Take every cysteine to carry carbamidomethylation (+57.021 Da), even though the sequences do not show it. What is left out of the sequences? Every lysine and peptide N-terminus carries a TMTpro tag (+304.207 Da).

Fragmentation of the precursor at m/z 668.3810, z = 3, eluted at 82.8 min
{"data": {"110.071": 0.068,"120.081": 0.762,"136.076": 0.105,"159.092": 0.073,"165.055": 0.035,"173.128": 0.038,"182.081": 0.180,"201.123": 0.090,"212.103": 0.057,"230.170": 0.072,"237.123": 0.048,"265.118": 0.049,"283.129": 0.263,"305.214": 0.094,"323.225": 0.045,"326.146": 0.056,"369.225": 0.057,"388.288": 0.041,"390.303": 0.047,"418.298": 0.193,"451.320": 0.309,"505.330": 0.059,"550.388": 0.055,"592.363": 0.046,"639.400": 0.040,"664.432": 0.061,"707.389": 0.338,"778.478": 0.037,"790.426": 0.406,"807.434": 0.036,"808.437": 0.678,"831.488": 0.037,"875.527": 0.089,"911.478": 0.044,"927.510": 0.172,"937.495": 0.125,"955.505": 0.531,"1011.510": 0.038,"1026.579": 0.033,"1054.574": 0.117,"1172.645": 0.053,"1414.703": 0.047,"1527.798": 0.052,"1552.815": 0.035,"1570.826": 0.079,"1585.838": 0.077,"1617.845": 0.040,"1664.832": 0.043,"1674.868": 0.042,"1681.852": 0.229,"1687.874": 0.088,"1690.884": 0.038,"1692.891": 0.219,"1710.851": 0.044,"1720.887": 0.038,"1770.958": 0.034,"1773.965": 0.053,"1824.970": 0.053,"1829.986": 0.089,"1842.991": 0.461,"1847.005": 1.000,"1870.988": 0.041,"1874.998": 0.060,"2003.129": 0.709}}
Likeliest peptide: not identified
Observed mass: 2002.121 Da

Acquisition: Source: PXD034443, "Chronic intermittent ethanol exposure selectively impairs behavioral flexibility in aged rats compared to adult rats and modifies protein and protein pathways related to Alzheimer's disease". Organism of origin: Rattus norvegicus. Experimental condition: material: hippocampus; time: young adult (8 weeks old at start); tmt mix: ethanol gavage and water gavage rats; fraction: 24. Proteins were subjected to digestion with trypsin. Instrument for these spectra: Q Exactive HF.